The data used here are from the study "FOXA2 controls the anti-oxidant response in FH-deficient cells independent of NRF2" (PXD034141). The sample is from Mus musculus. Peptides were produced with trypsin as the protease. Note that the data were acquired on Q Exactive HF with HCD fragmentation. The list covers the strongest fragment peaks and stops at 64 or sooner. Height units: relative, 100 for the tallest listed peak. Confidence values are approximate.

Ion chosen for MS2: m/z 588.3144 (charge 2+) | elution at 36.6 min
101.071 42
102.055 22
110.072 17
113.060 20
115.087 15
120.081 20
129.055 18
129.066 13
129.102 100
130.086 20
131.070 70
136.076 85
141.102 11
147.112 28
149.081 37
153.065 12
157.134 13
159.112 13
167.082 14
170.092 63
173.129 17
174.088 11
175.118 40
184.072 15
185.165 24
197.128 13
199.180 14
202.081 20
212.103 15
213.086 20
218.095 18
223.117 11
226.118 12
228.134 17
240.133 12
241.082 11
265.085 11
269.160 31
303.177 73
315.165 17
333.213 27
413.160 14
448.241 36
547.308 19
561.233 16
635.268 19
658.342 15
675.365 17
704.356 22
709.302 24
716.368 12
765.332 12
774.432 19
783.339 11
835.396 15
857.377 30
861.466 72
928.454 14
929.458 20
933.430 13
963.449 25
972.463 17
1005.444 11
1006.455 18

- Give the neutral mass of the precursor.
  By the relation M = (m/z − 1.00728) × 2, M is 1174.614 Da.

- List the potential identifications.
  #1 GGSISVQVN[+0.9840]SVK | 0.99

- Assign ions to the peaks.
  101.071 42 [immonium Q]
102.055 22 [?]
110.072 17 [?]
113.060 20 [?]
115.087 15 [?]
120.081 20 [?]
129.055 18 [?]
129.066 13 [?]
129.102 100 [y1-H2O]
130.086 20 [y1-NH3]
131.070 70 [?]
136.076 85 [?]
141.102 11 [?]
147.112 28 [y1]
149.081 37 [?]
153.065 12 [?]
157.134 13 [?]
159.112 13 [?]
167.082 14 [?]
170.092 63 [?]
173.129 17 [?]
174.088 11 [a3]
175.118 40 [?]
184.072 15 [b3-H2O]
185.165 24 [?]
197.128 13 [?]
199.180 14 [?]
202.081 20 [b3]
212.103 15 [?]
213.086 20 [?]
218.095 18 [?]
223.117 11 [?]
226.118 12 [?]
228.134 17 [?]
240.133 12 [?]
241.082 11 [?]
265.085 11 [?]
269.160 31 [?]
303.177 73 [?]
315.165 17 [b4]
333.213 27 [y3]
413.160 14 [?]
448.241 36 [y4]
547.308 19 [y5]
561.233 16 [?]
635.268 19 [?]
658.342 15 [y6-NH3]
675.365 17 [y6]
704.356 22 [?]
709.302 24 [?]
716.368 12 [?]
765.332 12 [?]
774.432 19 [y7]
783.339 11 [?]
835.396 15 [?]
857.377 30 [?]
861.466 72 [y8]
928.454 14 [?]
929.458 20 [?]
933.430 13 [?]
963.449 25 [?]
972.463 17 [?]
1005.444 11 [?]
1006.455 18 [?]

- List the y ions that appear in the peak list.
  y1, y3, y4, y5, y6, y7 and y8.

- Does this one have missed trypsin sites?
  None present.

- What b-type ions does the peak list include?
  b3 and b4.